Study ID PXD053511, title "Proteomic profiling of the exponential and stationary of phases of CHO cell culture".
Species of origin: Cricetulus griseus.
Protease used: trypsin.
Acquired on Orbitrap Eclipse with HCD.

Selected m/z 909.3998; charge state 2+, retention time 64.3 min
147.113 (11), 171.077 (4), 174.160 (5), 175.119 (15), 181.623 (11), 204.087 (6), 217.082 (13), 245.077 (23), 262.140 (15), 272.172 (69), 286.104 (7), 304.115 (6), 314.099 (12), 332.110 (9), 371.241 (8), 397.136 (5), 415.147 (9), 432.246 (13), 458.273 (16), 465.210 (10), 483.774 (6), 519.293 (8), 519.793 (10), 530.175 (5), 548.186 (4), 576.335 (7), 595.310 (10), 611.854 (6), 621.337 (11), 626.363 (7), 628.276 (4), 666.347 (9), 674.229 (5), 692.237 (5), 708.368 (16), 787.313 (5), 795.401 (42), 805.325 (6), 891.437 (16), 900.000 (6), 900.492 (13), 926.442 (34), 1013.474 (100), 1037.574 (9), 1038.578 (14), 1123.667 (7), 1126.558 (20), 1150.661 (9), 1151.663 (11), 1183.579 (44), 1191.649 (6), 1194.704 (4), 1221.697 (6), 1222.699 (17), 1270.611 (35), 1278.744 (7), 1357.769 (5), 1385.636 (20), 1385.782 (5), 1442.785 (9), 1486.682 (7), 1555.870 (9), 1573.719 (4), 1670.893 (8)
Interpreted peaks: 175.119: y1, 217.082: a2, 245.077: b2, 272.172: y2, 304.115: a3, 314.099: b3-H2O, 332.110: b3, 371.241: y3, 415.147: b4-H2O, 458.273: y4, 530.175: b5-H2O, 548.186: b5, 621.337: y5, 674.229: b7-H2O, 692.237: b7, 708.368: y6, 787.313: b8-H2O, 795.401: y7, 805.325: b8, 926.442: y8, 1013.474: y9, 1126.558: y10, 1183.579: y11, 1270.611: y12, 1385.636: y13, 1486.682: y14, 1573.719: y15
Best hit: DESTDSGLSMSSYSVPR, 0.99
Formula: C73H116N20O32S
Theoretical neutral mass: 1816.7785 Da
Precursor mass error: +3.6 ppm
Bonds covered: 15 of 16
From protein: Transcriptional coactivator YAP1 (Yap1, A0A9J7FXZ8)
Organism: Cricetulus griseus
Neutral mass: 1816.785 Da
Residues whose order the peaks leave open: D1-E2